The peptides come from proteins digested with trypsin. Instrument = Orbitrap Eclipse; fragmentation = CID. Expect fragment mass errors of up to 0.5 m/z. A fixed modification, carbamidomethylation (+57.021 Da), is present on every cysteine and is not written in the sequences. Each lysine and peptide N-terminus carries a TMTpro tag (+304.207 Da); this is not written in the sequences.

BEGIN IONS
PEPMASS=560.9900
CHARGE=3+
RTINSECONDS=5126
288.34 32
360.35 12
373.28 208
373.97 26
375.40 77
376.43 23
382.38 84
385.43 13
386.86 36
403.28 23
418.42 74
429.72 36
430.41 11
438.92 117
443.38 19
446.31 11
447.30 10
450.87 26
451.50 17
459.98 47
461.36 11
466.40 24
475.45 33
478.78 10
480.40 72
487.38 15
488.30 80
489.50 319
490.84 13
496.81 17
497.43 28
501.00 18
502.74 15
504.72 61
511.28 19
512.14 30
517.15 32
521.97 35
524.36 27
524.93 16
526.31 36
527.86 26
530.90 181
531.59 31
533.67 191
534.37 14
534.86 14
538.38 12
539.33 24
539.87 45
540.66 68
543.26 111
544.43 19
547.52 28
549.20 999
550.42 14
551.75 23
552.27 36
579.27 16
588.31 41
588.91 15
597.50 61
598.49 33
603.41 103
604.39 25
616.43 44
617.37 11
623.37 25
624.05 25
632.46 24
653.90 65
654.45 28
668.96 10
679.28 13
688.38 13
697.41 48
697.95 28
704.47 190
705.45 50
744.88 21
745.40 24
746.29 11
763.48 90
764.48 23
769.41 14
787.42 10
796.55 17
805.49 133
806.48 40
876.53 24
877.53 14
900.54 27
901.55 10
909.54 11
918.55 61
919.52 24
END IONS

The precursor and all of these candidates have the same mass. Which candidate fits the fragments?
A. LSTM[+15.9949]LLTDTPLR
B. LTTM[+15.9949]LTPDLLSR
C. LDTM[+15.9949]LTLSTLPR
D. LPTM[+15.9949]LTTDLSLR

D = LPTM[+15.9949]LTTDLSLR. b and y ions matched: 6 for A, 6 for B, 8 for C and 15 for D.

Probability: 99%
Peak assignments:
489.50	b(6)^2+
533.67	y(9)^2+
704.47	y(6)
530.90	b(7)-H2O^2+
805.49	y(7)
438.92	b(5)^2+
603.41	y(5)
763.48	b(4)
382.38	b(4)^2+
488.30	y(4)
418.42	b(1)
918.55	y(8)
705.45	y(6) isotope
616.43	b(3)
806.48	y(7) isotope
288.34	y(2)
497.43	b(2)-H2O
604.39	y(5) isotope
919.52	y(8) isotope
632.46	y(11)^2+
876.53	b(5)
403.28	y(7)^2+
764.48	b(4) isotope
877.53	b(5) isotope
617.37	b(3) isotope